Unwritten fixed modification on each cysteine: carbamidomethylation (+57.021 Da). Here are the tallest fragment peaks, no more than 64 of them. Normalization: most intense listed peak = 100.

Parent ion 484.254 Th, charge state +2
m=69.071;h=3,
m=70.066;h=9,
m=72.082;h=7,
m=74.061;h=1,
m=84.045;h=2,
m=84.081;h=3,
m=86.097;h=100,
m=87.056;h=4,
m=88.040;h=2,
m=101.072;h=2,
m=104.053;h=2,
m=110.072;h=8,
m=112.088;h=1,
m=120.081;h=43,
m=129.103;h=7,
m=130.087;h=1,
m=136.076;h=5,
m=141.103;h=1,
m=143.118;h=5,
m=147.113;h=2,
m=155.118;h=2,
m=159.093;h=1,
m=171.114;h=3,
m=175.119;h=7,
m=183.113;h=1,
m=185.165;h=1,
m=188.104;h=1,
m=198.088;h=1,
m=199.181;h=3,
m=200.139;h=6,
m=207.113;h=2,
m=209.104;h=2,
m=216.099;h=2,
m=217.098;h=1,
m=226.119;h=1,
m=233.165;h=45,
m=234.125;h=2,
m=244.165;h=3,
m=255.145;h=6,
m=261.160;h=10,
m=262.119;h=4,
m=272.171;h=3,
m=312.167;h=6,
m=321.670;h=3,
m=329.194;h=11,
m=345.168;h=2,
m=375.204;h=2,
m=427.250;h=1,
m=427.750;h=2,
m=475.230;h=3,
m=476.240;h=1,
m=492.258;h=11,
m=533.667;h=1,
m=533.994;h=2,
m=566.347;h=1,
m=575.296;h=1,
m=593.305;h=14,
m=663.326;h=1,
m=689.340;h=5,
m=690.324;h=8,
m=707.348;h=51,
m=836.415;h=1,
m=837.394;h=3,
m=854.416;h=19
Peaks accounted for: {"175.119": "y1", "272.171": "y2", "329.194": "y3", "492.258": "y4", "593.305": "y5", "707.348": "y6", "854.416": "y7", "261.160": "b2", "375.204": "b3", "255.145": "y2-NH3", "312.167": "y3-NH3", "475.230": "y4-NH3", "575.296": "y5-H2O", "689.340": "y6-H2O", "690.324": "y6-NH3", "837.394": "y7-NH3", "233.165": "a2", "188.104": "NT-CO internal", "198.088": "NT-H2O internal", "216.099": "NT internal", "234.125": "FN-CO internal", "262.119": "FN internal", "70.066": "Imm-P", "74.061": "Imm-T", "86.097": "Imm-L/I", "87.056": "Imm-N", "112.088": "Imm-R-NH3", "120.081": "Imm-F", "136.076": "Imm-Y"}
Best match: IFNTYGPR [0.99]
Modified residues: none | Elemental formula: C45H66N12O12 | Explained intensity: 81% | Cleavages seen: 7 of 7 | Residues whose order the peaks leave open: none

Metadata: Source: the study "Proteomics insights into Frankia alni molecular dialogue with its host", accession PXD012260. In terms of species, the sample is from Frankia alni ACN14a. Experimental condition: strain: ACN14a. Proteins were subjected to digestion with trypsin. These spectra were measured on Q Exactive.